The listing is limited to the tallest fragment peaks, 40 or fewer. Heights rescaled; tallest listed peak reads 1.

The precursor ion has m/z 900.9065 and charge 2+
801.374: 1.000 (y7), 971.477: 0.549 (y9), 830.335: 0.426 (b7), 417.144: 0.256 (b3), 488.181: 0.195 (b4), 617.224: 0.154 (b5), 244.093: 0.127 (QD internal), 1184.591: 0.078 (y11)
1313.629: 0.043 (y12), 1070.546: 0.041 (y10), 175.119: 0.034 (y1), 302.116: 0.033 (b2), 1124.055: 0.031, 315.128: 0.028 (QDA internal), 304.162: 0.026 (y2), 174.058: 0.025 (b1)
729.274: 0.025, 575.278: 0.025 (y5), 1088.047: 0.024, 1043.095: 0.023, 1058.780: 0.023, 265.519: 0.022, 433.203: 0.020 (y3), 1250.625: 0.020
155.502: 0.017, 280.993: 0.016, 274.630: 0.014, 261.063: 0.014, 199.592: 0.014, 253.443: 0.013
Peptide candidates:
#1 [Acetyl]-MQDAENVAVPEAAEER - confident, 99%
Monoisotopic mass: 1799.7996 Da
Share of listed intensity explained: 92%
Bond coverage: 12 of 15
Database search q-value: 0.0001
Organism: Mus musculus

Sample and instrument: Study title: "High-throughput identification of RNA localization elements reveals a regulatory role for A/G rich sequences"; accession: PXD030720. organism=Mus musculus. Sample details: material: RNA pull-down eluate from differentiated neuronal cell lysate; extract: desthiobiotinylated RNA affinity purification. Digestion protease: trypsin. MS/MS acquired on Q Exactive HF. The peak lists were processed by MaxQuant, which moves fragments of known charge to their 1+ m/z.